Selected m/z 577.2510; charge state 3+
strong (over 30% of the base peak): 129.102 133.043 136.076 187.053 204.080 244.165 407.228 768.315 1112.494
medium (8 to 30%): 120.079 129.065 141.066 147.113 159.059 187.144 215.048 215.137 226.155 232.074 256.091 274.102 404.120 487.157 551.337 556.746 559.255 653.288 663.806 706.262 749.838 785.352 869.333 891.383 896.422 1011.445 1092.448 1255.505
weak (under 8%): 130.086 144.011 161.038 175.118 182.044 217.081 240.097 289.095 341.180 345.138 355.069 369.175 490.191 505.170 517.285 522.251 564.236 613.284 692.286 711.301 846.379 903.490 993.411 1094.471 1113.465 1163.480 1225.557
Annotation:
y1 +K 147.113
y2 +P 244.165
y3 +Y 407.228
y4 +D 522.251
y5 +M 653.288
y6 +D 768.315
y7 +K 896.422
y8 +D 1011.445
y9 +T 1112.494
y9²⁺ 556.746
y10 +I 1225.557
y10²⁺ 613.284
y11²⁺ +T 663.806
y13²⁺ +GD 749.838
y14²⁺ +A 785.352
b2 +C[Carbamidomethyl]A 232.074
b3 +G 289.095
b4 +D 404.120
b5 +T 505.170
y1-H2O 129.102
y1-NH3 130.086
y2-H2O 226.155
y9-H2O 1094.471
b5-H2O 487.157
a1 133.043
a2 204.080
int AG 129.065
int TI-CO 187.144
int TI 215.137
int DT 217.081
int GDT-H2O 256.091
int GDT 274.102
int AGDT 345.138
int DKDM 490.191
Imm-Y 136.076
Suggested sequence: C[Carbamidomethyl]AGDTITDKDMDYPK [near certain, 99%]
Molecular formula: C71H112N18O28S2
Explained intensity: 73%
Cleavages seen: 14 of 14
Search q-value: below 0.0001
Protein match: N-acetyltransferase domain-containing protein (SMACR_12102, A0A8S9A360)
Taxon: Sordaria macrospora
Measured neutral mass: 1728.731 Da

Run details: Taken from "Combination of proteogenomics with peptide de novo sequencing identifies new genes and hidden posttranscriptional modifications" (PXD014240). The sample was obtained from Sordaria macrospora. The sample: strain: R19027 (wild type); genotype: wild type; genome: PRJNA391581; material: mycelium; time: 7 days; medium: BMM liquid medium; method: trypsin digestion, pH 8. Proteins were digested with trypsin.